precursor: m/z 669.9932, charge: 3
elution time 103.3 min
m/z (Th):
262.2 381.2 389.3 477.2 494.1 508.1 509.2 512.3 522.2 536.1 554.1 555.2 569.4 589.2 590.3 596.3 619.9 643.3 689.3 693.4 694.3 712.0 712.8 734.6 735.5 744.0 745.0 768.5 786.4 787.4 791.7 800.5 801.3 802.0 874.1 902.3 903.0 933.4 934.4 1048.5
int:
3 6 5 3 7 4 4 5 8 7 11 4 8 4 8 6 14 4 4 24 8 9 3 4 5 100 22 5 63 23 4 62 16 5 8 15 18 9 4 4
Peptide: GFGFITFTNPEHASVAM(ox)R(+10)
Estimated confidence: firm, 99%
Other contenders: -
Mass error: +1.5 ppm
Matched intensity: 50%
Cleavages seen: 9 of 17
Fragment ions:
744.0	y13++
800.5	y14++
693.4	y12++
902.3	y16++
619.9	y11++
874.1	y15++
522.2	b5
569.4	y10++
381.2	a4
512.3	y9++
589.2	y5
643.3	y6-NH3
262.2	b3

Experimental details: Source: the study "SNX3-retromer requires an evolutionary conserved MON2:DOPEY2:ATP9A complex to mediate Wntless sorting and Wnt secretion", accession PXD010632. The specimen is from Homo sapiens. Sample details: strain: RPE-1; material: cell lysate; extract: GFP nanotrap immunoprecipitation; silac channels: GFP (light), GFP-SNX3 (medium), GFP-SNX12 (heavy). Protease used: trypsin. Fragmentation: CID; instrument: LTQ Orbitrap Velos. Fragments were measured at unit resolution, so match them within 0.5 m/z.